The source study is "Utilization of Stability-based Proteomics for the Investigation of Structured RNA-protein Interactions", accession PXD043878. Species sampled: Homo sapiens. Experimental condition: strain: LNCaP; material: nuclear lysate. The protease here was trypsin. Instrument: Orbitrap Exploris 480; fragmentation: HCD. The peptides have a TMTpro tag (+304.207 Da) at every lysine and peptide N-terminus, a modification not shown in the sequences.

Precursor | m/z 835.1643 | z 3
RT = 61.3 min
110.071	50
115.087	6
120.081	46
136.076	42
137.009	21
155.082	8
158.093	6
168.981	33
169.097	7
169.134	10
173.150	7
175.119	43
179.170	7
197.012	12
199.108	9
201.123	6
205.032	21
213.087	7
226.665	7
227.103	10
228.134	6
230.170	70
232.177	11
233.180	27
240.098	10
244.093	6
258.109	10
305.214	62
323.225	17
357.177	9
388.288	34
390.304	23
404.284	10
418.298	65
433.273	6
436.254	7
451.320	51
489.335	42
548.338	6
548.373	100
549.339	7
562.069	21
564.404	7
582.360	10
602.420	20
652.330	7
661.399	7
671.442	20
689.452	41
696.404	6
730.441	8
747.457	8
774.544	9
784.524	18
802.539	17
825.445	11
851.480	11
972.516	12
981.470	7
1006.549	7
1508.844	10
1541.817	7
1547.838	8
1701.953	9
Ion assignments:
m/z 451.320: y1
m/z 582.360: y2
m/z 696.404: y3
m/z 825.445: y4
m/z 972.516: y5
m/z 1701.953: y9
m/z 851.480: y9²⁺
m/z 418.298: b1
m/z 489.335: b2
m/z 602.420: b3
m/z 689.452: b4
m/z 802.539: b5
m/z 671.442: b4-H2O
m/z 784.524: b5-H2O
m/z 390.304: a1
m/z 774.544: a5
m/z 730.441: internal PAEK
m/z 1006.549: internal PAEKFE
m/z 120.081: F immonium
m/z 305.214: tag ion
Interpretation: LALSIPAEKFENMK
Posterior probability: 99%
Lower-ranked matches: -
Monoisotopic mass: 2502.4702 Da
Explained intensity: 40%
Bond coverage: 10 of 13
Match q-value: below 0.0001
Neutral mass: 2502.471 Da
Order not fixed by the main ion series: P6-K9